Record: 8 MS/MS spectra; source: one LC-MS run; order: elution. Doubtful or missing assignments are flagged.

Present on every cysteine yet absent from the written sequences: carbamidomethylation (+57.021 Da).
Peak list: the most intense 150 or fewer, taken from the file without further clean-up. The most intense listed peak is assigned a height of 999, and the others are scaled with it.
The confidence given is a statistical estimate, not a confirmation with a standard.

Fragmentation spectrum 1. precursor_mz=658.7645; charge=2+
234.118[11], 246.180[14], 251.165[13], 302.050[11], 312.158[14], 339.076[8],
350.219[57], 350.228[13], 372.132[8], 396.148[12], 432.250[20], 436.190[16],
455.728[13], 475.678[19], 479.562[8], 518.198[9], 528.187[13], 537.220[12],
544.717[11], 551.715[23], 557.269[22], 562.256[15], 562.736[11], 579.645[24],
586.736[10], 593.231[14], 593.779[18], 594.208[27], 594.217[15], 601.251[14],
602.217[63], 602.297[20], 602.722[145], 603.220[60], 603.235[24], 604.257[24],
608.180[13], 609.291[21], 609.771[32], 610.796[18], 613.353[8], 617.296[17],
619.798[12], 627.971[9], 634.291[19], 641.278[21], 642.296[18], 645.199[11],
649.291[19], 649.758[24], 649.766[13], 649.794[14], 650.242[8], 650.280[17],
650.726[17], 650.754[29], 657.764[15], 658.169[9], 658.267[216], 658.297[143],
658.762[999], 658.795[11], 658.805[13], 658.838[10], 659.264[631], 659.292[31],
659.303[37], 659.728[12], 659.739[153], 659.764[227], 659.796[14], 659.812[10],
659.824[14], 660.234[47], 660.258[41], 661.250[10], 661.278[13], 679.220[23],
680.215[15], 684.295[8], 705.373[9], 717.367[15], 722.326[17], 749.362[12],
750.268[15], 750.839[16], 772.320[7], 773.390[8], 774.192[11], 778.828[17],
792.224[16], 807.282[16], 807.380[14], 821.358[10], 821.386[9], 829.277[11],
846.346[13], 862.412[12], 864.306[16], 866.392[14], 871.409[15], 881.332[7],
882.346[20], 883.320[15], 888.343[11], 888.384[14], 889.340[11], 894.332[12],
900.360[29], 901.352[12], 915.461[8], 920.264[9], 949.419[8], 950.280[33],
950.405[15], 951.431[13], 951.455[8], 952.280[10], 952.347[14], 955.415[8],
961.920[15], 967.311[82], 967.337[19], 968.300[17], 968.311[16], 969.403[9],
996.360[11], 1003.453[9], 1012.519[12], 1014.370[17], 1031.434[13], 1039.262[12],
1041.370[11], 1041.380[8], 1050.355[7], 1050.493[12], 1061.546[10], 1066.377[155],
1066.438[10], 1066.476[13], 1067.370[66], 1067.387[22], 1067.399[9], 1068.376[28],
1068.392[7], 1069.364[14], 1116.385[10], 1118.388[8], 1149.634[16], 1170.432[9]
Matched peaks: 436.190 y3, 679.220 y4, 807.282 y5, 967.311 y6, 1066.377 y7, 602.217 y8^2+, 350.219 b3, 881.332 b6, 1041.370 b7, 1170.432 b8, 950.280 y6-NH3, 864.306 b6-NH3, 609.771 precursor-H3PO4^2+, 649.758 precursor-H2O^2+, 650.242 precursor-NH3^2+, 658.762 precursor^2+, 968.311 y6 13C
Top candidate: IHVCQY[Phospho]CEK
Confidence: 0.99
Modified residues: phosphorylation on Y6
Molecular formula: C52H82N15O19PS2
Calculated mass: 1315.5090 Da
Intensity explained: 31%

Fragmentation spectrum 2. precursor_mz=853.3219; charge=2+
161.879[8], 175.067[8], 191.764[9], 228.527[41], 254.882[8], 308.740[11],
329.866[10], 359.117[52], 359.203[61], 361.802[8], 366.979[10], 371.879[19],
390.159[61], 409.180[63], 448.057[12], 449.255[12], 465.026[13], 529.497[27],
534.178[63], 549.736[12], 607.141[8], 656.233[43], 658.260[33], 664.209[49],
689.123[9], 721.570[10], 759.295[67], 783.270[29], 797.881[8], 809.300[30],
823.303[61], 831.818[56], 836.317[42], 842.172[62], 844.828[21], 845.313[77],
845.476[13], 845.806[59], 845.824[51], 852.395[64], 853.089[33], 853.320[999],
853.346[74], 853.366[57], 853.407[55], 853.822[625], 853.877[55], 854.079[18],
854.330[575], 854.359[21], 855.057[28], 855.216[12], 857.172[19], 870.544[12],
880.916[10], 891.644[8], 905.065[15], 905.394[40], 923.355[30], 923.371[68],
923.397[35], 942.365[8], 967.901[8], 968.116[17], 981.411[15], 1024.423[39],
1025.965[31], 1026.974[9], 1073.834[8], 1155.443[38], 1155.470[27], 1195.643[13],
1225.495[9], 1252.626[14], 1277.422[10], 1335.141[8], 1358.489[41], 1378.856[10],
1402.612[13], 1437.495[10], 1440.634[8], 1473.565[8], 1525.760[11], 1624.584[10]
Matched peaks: 359.203 y3, 923.371 y7, 1024.423 y8, 1155.470 y9, 658.260 y10^2+, 783.270 b7, 809.300 y6-NH3, 664.209 b6-H2O, 853.320 precursor^2+
Top candidate: DTSSCMTPY[Phospho]SHSPR
Confidence: 0.90
Modified residues: phosphorylation on Y9
Molecular formula: C65H101N20O28PS2
Calculated mass: 1704.6273 Da
Intensity explained: 30%

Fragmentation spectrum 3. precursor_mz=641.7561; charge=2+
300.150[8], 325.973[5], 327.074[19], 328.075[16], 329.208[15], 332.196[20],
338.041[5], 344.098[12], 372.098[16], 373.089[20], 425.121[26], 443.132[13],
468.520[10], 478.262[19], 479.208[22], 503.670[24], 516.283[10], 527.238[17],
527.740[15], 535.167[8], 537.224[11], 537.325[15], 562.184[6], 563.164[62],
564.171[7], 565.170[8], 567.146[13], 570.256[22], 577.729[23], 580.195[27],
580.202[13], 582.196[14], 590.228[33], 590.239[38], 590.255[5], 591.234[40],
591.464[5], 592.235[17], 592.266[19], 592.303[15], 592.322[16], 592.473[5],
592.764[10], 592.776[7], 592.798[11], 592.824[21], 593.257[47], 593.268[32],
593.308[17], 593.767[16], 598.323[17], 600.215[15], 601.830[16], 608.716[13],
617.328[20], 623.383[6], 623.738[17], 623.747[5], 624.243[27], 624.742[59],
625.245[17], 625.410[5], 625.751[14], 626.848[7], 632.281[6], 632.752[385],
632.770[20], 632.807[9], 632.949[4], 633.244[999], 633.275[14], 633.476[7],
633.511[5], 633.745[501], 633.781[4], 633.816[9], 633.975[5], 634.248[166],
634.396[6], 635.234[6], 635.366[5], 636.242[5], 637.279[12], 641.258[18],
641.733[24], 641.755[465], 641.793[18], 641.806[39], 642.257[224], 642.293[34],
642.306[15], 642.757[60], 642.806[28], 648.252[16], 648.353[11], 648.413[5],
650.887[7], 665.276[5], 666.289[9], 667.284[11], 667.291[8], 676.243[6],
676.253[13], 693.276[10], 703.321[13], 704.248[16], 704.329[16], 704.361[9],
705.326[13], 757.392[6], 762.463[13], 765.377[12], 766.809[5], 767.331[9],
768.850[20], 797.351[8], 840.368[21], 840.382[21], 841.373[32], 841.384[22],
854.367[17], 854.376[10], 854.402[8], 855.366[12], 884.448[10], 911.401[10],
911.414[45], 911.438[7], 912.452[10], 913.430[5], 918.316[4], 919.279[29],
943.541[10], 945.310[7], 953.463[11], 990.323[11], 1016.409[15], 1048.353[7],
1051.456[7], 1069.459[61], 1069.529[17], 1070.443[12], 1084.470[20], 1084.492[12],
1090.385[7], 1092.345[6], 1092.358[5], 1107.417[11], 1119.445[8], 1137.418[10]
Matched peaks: 590.239 y4, 703.321 y5, 840.382 y6, 911.414 y7, 577.729 y8^2+, 372.098 b2, 443.132 b3, 580.195 b4, 693.276 b5, 1137.418 y8-NH3, 425.121 b3-H2O, 562.184 b4-H2O, 563.164 b4-NH3, 676.253 b5-NH3, 919.279 b6-NH3, 990.323 b7-NH3, 1090.385 b8-H2O, 344.098 a2, 592.776 precursor-H3PO4^2+, 632.752 precursor-H2O^2+, 633.244 precursor-NH3^2+, 641.755 precursor^2+, 564.171 b4-NH3 13C, 642.257 precursor^2+ 13C, 642.757 precursor^2+ 13C2, 841.384 y6 13C
Top candidate: QY[Phospho]AHIY[Phospho]ATR
Confidence: 0.99
Modified residues: phosphorylation on Y2 and phosphorylation on Y6
Molecular formula: C51H77N15O20P2
Calculated mass: 1281.4945 Da
Intensity explained: 52%

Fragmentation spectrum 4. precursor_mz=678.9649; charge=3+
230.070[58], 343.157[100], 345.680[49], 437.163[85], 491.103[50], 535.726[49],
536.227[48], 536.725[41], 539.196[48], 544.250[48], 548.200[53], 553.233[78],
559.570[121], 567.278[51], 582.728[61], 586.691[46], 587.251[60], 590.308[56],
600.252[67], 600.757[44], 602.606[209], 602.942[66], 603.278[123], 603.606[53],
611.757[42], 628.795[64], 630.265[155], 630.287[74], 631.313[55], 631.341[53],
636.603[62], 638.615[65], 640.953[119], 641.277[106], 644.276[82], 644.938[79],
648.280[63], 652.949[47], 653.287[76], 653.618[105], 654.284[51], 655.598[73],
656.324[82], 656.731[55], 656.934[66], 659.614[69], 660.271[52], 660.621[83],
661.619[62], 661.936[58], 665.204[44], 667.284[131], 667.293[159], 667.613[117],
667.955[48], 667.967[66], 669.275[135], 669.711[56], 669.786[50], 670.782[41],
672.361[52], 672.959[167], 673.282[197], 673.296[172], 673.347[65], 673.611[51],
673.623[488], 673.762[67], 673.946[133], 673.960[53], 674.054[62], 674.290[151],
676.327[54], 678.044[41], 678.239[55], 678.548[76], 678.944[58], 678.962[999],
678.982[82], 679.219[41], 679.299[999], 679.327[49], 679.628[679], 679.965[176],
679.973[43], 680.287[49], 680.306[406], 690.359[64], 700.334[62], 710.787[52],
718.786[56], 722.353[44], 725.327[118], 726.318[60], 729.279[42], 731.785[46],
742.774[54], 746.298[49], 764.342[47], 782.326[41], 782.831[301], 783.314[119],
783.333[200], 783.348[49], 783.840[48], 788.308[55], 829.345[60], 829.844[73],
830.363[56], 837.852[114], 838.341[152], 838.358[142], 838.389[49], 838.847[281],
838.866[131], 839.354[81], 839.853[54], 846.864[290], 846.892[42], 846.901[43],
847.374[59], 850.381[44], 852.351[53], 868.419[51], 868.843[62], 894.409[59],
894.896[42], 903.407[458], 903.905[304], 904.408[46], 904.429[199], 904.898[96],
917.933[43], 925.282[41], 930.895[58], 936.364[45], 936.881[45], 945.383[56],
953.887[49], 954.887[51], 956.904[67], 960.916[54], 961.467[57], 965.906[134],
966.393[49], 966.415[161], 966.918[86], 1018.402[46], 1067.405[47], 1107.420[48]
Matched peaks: 690.359 y6, 345.680 y6^2+, 535.726 y8^2+, 600.252 y9^2+, 725.327 y11^2+, 782.831 y12^2+, 846.864 y13^2+, 903.407 y14^2+, 602.606 y14^3+, 960.916 y15^2+, 640.953 y15^3+, 343.157 b3, 660.271 y10-NH3^2+, 837.852 y13-H2O^2+, 838.341 y13-NH3^2+, 894.409 y14-H2O^2+, 894.896 y14-NH3^2+, 936.364 b15-NH3^2+, 672.959 precursor-H2O^3+, 673.282 precursor-NH3^3+, 678.962 precursor^3+, 536.227 y8^2+ 13C, 536.725 y8^2+ 13C2, 600.757 y9^2+ 13C, 602.942 y14^3+ 13C, 603.278 y14^3+ 13C2, 603.606 y14^3+ 13C3, 673.296 precursor-H2O^3+ 13C, 673.611 precursor-NH3^3+ 13C, 679.299 precursor^3+ 13C, 679.628 precursor^3+ 13C2, 679.965 precursor^3+ 13C3, 783.333 y12^2+ 13C, 783.840 y12^2+ 13C2, 838.358 y13-H2O^2+ 13C, 838.847 y13-NH3^2+ 13C, 838.866 y13-H2O^2+ 13C2, 839.354 y13-NH3^2+ 13C2, 839.853 y13-NH3^2+ 13C3, 903.905 y14^2+ 13C, 904.408 y14^2+ 13C2
Top candidate: NDIQDLHEY[Phospho]HSGYVHK
Confidence: 0.98
Modified residues: phosphorylation on Y9
Molecular formula: C86H124N25O31P
Calculated mass: 2033.8633 Da
Intensity explained: 48%

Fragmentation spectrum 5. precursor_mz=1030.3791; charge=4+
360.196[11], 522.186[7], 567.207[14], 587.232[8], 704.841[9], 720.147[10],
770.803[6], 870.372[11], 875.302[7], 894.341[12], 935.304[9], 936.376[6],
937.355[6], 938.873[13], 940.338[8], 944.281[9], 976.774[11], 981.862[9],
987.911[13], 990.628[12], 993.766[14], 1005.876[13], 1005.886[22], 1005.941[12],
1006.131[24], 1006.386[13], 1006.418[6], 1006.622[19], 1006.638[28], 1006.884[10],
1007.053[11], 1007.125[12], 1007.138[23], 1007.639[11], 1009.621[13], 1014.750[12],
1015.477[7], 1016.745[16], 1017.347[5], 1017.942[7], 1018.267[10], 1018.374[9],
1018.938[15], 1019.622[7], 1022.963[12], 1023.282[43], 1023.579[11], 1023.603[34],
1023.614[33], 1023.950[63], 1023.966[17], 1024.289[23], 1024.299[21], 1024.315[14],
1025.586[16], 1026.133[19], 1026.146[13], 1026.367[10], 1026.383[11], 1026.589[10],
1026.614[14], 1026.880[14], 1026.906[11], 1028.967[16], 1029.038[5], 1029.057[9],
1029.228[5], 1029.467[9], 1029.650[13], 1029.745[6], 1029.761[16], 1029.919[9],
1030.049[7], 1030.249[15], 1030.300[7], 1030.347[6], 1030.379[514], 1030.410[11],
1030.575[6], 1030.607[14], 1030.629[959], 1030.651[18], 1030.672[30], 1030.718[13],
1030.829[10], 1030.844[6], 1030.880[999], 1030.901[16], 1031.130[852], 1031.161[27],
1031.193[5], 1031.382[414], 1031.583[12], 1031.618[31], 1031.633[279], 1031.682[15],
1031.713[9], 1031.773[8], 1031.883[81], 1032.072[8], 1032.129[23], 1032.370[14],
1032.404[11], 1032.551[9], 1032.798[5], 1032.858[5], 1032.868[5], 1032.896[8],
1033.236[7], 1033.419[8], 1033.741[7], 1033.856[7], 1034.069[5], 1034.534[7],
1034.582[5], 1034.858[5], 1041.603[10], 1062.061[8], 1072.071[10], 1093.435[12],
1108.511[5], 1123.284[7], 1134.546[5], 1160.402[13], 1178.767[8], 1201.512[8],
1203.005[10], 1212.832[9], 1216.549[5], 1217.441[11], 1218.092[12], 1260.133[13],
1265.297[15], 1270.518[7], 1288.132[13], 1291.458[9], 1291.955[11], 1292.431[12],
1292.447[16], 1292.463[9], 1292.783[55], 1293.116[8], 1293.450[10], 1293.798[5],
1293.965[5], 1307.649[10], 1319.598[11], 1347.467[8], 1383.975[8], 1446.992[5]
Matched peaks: 770.803 y13^2+, 587.232 b6, 1347.467 b23^2+, 1292.431 b33^3+, 1005.886 precursor-H3PO4^4+, 1026.133 precursor-NH3^4+, 1030.379 precursor^4+, 1006.131 precursor-H3PO4^4+ 13C, 1006.386 precursor-H3PO4^4+ 13C2, 1006.638 precursor-H3PO4^4+ 13C3, 1026.383 precursor-NH3^4+ 13C
Top candidate: LGGDEDGY[Phospho]EEEEDENSRQSEDDDS[Phospho]ETEKPEADDPK
Confidence: 0.15
Close rivals: LGGDEDGY[Phospho]EEEEDENSRQSEDDDSET[Phospho]EKPEADDPK 0.10; LGGDEDGYEEEEDENSRQS[Phospho]EDDDS[Phospho]ETEKPEADDPK 0.10; LGGDEDGYEEEEDENSRQS[Phospho]EDDDSET[Phospho]EKPEADDPK 0.05

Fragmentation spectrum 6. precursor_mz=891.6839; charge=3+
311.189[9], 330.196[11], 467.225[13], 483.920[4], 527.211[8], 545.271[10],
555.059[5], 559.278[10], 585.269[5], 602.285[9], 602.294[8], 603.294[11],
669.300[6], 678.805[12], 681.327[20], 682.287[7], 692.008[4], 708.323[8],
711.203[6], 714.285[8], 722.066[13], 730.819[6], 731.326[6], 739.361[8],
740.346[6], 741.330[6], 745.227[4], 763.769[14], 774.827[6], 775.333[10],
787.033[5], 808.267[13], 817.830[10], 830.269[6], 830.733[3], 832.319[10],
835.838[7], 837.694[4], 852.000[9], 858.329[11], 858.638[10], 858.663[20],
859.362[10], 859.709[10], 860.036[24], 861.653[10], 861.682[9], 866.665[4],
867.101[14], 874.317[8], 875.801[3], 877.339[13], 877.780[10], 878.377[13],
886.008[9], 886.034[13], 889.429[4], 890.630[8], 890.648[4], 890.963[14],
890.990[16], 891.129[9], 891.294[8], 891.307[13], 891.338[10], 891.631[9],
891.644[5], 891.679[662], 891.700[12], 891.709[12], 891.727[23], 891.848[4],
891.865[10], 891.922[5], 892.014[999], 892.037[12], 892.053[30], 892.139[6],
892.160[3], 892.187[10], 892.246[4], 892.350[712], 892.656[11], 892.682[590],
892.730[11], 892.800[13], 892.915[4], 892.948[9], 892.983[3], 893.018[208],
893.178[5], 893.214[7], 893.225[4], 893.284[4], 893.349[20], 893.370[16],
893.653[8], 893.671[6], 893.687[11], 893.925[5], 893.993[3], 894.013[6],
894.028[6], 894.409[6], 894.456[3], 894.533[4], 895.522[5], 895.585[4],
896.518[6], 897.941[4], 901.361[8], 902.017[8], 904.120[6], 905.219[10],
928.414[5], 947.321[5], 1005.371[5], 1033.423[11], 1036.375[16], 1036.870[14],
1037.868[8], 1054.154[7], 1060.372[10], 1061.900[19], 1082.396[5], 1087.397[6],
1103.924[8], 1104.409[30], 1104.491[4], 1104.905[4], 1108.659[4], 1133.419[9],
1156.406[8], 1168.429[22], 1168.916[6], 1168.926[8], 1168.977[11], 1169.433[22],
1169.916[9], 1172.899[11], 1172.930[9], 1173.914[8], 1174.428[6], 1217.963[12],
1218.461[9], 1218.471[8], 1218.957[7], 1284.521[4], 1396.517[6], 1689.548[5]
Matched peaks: 545.271 y5, 602.285 y6, 739.361 y7, 835.838 y14^2+, 1060.372 y17^2+, 1103.924 y18^2+, 1168.429 y19^2+, 1217.963 y20^2+, 467.225 b4, 714.285 b6, 874.317 b7, 1036.375 b16^2+, 1172.930 b19^2+, 585.269 y6-NH3, 886.008 precursor-NH3^3+, 891.679 precursor^3+, 1036.870 b16^2+ 13C, 1168.926 y19^2+ 13C, 1169.433 y19^2+ 13C2, 1218.461 y20^2+ 13C, 1218.471 y20^2+ 13C, 1218.957 y20^2+ 13C2
Top candidate: THVESCCEETY[Phospho]ETLDHGSEPGR
Confidence: 0.75
Close rivals: THVESCCEETYET[Phospho]LDHGSEPGR 0.25

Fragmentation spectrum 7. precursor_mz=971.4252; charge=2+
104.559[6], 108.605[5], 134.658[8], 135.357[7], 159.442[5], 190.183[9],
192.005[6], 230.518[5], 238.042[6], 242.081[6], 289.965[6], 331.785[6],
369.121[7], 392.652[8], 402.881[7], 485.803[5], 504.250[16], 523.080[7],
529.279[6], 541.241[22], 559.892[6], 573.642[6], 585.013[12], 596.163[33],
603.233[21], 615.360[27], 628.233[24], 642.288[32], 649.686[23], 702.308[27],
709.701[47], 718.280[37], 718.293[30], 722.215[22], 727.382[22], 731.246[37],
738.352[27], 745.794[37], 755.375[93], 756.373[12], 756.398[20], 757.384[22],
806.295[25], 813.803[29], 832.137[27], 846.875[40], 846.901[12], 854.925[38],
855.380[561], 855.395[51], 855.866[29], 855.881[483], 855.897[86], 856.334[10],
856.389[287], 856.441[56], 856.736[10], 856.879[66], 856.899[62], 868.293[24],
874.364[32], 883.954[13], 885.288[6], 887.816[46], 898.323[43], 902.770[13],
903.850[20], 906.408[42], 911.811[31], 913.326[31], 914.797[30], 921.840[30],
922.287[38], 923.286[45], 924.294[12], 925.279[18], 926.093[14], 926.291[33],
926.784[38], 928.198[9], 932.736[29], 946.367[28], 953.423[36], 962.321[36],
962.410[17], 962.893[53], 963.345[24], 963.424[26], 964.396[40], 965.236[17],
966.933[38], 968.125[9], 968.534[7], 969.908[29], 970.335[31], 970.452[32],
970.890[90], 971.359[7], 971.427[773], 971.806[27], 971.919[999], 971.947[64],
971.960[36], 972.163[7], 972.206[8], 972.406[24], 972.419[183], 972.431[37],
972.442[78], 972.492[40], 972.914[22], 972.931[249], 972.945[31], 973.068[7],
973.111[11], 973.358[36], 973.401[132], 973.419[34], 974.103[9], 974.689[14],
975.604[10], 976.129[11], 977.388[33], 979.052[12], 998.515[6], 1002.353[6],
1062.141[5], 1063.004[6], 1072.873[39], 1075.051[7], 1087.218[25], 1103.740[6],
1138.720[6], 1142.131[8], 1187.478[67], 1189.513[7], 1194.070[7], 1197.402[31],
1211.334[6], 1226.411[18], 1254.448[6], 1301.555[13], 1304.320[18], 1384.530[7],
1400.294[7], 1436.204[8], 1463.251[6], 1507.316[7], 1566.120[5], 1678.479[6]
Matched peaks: 718.293 y6, 1187.478 y11, 855.380 y17^2+, 541.241 b6, 642.288 b7, 755.375 b8, 846.875 y17-NH3^2+, 727.382 a8, 962.410 precursor-H2O^2+, 962.893 precursor-NH3^2+, 971.427 precursor^2+, 756.373 b8 13C, 855.881 y17^2+ 13C, 856.389 y17^2+ 13C2
Top candidate: MTPPGGTLPGAEDVY[Phospho]GGSR
Confidence: 0.85
Close rivals: MTPPGGTLPGAEDVYGGS[Phospho]R 0.05
Modified residues: phosphorylation on Y15
Molecular formula: C79H125N22O31PS
Calculated mass: 1940.8339 Da
Intensity explained: 36%

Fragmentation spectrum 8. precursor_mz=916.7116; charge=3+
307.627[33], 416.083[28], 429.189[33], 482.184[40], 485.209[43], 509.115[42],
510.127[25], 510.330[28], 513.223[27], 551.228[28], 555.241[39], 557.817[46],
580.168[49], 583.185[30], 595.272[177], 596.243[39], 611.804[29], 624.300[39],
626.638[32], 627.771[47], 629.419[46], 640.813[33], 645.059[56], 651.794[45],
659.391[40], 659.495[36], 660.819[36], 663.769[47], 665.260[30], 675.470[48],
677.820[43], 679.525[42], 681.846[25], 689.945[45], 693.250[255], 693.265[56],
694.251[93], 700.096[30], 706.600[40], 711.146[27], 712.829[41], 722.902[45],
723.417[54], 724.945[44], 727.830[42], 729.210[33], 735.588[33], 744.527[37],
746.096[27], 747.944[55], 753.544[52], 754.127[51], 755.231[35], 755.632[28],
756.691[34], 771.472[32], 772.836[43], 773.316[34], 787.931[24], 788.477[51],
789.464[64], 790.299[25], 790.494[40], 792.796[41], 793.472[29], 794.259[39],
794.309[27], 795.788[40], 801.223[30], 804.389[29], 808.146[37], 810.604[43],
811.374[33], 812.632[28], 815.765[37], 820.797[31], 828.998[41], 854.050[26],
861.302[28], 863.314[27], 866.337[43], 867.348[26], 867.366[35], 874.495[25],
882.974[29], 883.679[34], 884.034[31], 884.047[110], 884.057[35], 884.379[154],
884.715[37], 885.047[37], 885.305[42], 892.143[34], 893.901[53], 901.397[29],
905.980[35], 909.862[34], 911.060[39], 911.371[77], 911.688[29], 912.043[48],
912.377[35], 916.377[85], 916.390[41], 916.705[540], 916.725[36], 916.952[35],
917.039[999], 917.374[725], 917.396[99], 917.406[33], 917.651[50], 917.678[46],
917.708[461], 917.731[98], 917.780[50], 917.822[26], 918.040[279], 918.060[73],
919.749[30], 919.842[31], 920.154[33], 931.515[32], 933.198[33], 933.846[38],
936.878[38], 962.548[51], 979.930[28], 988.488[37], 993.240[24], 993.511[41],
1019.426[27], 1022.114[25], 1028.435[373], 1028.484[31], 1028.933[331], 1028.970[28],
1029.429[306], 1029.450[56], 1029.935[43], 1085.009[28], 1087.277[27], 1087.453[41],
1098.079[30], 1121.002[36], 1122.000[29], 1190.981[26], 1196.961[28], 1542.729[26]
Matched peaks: 555.241 y9^2+, 794.309 y14^2+, 866.337 y16^2+, 1028.435 y20^2+, 580.168 b5, 693.250 b6, 790.299 b7, 1019.426 y20-H2O^2+, 482.184 b5-H3PO4, 595.272 b6-H3PO4, 884.047 precursor-H3PO4^3+, 916.705 precursor^3+, 694.251 b6 13C, 884.379 precursor-H3PO4^3+ 13C, 884.715 precursor-H3PO4^3+ 13C2, 885.047 precursor-H3PO4^3+ 13C3, 917.039 precursor^3+ 13C, 917.374 precursor^3+ 13C2, 1028.933 y20^2+ 13C, 1029.429 y20^2+ 13C2, 1029.935 y20^2+ 13C3
Top candidate: S[Phospho]PDEALPGGLSGCSSGSGHS[Phospho]PYALER
Confidence: 0.35
Close rivals: S[Phospho]PDEALPGGLSGCSSGSGHSPY[Phospho]ALER 0.15

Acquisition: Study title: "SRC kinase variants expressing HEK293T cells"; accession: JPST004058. Source organism: Homo sapiens. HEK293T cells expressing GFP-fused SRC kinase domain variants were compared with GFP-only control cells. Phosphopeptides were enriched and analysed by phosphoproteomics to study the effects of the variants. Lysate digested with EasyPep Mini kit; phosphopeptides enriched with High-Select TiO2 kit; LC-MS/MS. Sample details: strain: HEK293T; material: cell lysate; extract: TiO2 phosphopeptide enrichment. The peptides come from proteins digested with trypsin.